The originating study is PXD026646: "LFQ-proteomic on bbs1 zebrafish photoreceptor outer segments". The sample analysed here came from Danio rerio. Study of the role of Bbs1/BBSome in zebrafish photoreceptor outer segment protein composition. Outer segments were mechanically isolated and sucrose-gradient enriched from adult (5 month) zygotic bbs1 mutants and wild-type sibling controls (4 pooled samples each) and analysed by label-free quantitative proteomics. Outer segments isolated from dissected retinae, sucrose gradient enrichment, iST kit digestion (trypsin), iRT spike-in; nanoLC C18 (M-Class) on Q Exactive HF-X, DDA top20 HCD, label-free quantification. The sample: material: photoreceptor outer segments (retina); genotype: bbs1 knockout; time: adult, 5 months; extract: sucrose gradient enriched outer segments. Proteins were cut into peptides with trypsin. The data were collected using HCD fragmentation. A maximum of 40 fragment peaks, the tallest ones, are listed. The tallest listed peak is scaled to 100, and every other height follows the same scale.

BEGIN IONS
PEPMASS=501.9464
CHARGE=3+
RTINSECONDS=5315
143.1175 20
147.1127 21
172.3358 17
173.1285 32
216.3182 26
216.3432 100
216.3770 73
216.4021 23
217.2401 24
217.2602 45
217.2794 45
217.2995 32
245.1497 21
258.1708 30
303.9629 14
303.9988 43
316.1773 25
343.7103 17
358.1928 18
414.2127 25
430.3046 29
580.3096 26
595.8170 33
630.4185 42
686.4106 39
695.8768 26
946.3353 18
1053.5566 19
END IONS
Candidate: LSLHEYMSIGLLK 99%
Modified residues: none | Calculated mass: 1502.8167 Da | Share of listed intensity explained: 26% | Bonds covered: 7 of 12 | Protein match: Succinate--CoA ligase [ADP-forming] subunit beta, mitochondrial (sucla2, Q6PBI0) | Precursor neutral mass: 1502.817 Da
Annotation: 147.11: y(1), 173.13: a(2), 430.30: y(4), 580.31: b(5), 595.82: y(10)^2+, 630.42: y(6), 695.88: y(12)^2+, 1053.56: y(9)